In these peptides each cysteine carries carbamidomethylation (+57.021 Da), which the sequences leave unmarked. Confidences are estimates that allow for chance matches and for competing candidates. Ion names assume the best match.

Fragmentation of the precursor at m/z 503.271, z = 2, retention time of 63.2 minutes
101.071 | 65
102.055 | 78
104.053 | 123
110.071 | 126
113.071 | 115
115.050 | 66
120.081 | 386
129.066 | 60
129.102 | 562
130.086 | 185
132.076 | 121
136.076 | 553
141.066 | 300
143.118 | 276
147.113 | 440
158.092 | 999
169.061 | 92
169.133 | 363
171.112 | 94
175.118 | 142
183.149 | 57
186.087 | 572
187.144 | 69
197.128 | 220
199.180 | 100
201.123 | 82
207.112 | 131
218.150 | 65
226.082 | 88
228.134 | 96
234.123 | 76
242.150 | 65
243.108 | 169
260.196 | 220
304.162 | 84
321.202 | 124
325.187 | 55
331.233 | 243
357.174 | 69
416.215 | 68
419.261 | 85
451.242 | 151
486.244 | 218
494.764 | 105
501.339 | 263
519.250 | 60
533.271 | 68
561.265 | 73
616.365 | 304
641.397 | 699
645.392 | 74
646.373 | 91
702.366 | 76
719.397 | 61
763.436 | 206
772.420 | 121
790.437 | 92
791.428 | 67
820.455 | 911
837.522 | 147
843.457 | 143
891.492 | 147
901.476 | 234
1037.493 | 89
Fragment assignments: 147.113 [y(1) +K], 260.196 [y(2) +L], 331.233 [y(3) +A], 501.339 [y(5) +GI], 616.365 [y(6) +D], 763.436 [y(7) +F], 820.455 [y(8) +G], 891.492 [y(9) +A], 186.087 [b(2) +NA], 243.108 [b(3) +G], 129.102 [y(1)-H2O], 130.086 [y(1)-NH3], 169.061 [b(2)-NH3], 226.082 [b(3)-NH3], 158.092 [a(2)], 101.071 [int AG-CO], 129.066 [int AG], 143.118 [int GI-CO], 171.112 [int GI], 242.150 [int GIA], 357.174 [int DGIA], 120.081 [F immonium]
Peptide candidates:
#1 NAGFDGIALK	0.99
Chemical formula: C45H72N12O14; Bond coverage: 8 of 9; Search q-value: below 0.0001; Order not shown by the fragments: G6-I7

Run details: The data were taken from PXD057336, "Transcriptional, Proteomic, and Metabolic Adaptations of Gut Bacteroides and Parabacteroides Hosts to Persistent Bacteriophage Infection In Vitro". Protein cleavage by trypsin. Recorded with HCD fragmentation (instrument: Orbitrap Exploris 480).